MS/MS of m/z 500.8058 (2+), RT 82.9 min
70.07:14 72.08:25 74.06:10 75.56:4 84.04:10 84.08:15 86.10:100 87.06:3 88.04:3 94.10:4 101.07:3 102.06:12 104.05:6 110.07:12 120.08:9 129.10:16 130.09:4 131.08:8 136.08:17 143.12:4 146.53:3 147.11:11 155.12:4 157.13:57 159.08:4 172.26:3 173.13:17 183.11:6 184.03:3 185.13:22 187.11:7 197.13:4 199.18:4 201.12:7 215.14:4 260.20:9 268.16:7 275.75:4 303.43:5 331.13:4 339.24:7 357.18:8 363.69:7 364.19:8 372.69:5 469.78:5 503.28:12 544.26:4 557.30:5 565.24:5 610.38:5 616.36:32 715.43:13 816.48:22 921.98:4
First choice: ALTVLNELK
Confidence: confident
Modifications: none
Chemical formula: C45H81N11O14
Theoretical neutral mass: 999.5964 Da
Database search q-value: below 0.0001
Taxon: Bacillus atrophaeus
Measured neutral mass: 999.597 Da
Order not fixed by the main ion series: A1-L2, N6-E7
Assignments:
V immonium	72.08
T immonium	74.06
E-H2O immonium	84.04
K-NH3 immonium	84.08
L/I immonium	86.10
N immonium	87.06
E immonium	102.06
y1-H2O	129.10
y1-NH3	130.09
y1	147.11
a2	157.13
int(TV-CO)	173.13
int(TV-H2O)	183.11
b2	185.13
int(LT-H2O)	197.13
int(TV)	201.12
int(LT)	215.14
y2	260.20
b3-H2O	268.16
int(LNE)	357.18
y4	503.28
y5	616.36
y6	715.43
y7	816.48

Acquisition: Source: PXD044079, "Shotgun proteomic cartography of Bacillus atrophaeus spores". Sample organism: Bacillus atrophaeus ATCC 9372. Experimental condition: strain: ATCC 9372; material: spores; extract: SDS-PAGE single band, trypsin digest. The sample was digested using trypsin. MS instrument: Q Exactive HF.